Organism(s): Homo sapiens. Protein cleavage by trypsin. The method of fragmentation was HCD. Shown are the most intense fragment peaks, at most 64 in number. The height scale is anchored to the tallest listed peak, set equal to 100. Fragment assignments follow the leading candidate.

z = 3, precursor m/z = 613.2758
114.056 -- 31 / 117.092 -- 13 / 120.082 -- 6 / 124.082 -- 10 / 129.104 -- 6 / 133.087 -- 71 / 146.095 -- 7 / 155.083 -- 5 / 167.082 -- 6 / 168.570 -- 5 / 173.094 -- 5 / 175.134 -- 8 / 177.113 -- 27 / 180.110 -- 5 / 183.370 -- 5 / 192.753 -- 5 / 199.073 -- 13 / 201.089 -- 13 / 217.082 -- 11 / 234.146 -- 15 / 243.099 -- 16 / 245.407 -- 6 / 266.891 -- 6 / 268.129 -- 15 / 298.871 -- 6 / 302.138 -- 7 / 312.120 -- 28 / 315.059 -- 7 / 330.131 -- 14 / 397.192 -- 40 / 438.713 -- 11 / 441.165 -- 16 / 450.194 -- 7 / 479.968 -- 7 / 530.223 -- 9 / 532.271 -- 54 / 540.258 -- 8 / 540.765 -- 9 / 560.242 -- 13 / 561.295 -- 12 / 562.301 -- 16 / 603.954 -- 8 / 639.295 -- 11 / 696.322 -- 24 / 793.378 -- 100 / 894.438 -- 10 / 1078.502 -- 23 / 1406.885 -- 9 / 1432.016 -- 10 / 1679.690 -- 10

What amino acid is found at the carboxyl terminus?
Lysine (K)

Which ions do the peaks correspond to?
234.146	y2 +SK
639.295	y5 +EFE
696.322	y6 +G
793.378	y7 +P
397.192	y7^2+
1078.502	y10 +PST
114.056	b1 +[Acetyl]-A
243.099	b2 +E
330.131	b3 +S
129.104	y1-H2O
173.094	y3-H2O^2+
438.713	y8-H2O^2+
312.120	b3-H2O
441.165	b4-H2O
302.138	a3
155.083	internal PG
199.073	internal ES-H2O
201.089	internal EA
217.082	internal ES
560.242	internal PGEFE
120.082	immonium F

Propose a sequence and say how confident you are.
[Acetyl]-AESEAETPSTPGEFESK
Certainty: 99%

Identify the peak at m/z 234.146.
mz=234.146; ion=y2; description=the last 2 residues (SK), charge 1+

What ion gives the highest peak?
m/z 793.378 is due to y7, that is, the last 7 residues (PGEFESK), charge 1+.